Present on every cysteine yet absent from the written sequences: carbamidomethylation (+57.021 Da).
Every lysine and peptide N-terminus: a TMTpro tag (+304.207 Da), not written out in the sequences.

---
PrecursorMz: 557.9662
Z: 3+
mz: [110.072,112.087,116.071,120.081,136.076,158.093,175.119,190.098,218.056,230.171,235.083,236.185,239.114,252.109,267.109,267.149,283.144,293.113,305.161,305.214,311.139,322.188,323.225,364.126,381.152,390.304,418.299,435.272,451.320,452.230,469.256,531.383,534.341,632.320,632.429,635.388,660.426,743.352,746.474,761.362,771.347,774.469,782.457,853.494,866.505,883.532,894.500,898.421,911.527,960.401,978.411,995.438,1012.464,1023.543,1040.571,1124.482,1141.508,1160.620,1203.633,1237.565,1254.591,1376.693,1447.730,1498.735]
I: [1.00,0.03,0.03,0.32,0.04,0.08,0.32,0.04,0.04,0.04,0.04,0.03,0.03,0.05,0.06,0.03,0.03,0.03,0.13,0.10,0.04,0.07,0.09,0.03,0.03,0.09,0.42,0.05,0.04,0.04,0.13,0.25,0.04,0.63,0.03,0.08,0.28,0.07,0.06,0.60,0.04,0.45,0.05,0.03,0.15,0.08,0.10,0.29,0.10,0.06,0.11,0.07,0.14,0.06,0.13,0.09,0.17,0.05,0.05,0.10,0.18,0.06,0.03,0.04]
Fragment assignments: 175.119 (y1 +R), 322.188 (y2 +F), 469.256 (y3 +F), 632.320 (y4 +Y), 761.362 (y5 +E), 898.421 (y6 +H), 1012.464 (y7 +N), 1141.508 (y8 +E), 1254.591 (y9 +I), 418.299 (b1 +L), 531.383 (b2 +I), 660.426 (b3 +E), 774.469 (b4 +N), 911.527 (b5 +H), 1040.571 (b6 +E), 1203.633 (b7 +Y), 158.093 (y1-NH3), 305.161 (y2-NH3), 452.230 (y3-NH3), 743.352 (y5-H2O), 995.438 (y7-NH3), 1124.482 (y8-NH3), 1237.565 (y9-NH3), 894.500 (b5-NH3), 1023.543 (b6-NH3), 390.304 (a1), 632.429 (a3), 746.474 (a4), 883.532 (a5), 239.114 (int HE-CO), 252.109 (int NH), 267.109 (int HE), 283.144 (int YF-CO), 293.113 (int EY), 311.139 (int YF), 381.152 (int ENH), 110.072 (immonium H), 112.087 (immonium R-NH3), 120.081 (immonium F), 136.076 (immonium Y), 305.214 (whole tag)
Putative peptide: LIENHEYFFR (almost certain, 99%)
Calculated monoisotopic mass: 1670.8741 Da
Error: +1.6 ppm
Matched intensity: 85%
Protein: Titin (TTN, A0A9F5I8Y1)
Protein positions: 17359-17368
Residues whose order the peaks leave open: none

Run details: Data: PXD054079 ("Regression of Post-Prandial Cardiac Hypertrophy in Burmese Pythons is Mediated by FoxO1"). The biological material was derived from Python bivittatus. The peptides result from digestion with trypsin. These spectra were measured on Q Exactive HF-X. The peak lists were processed by MaxQuant, which moves fragments of known charge to their 1+ m/z.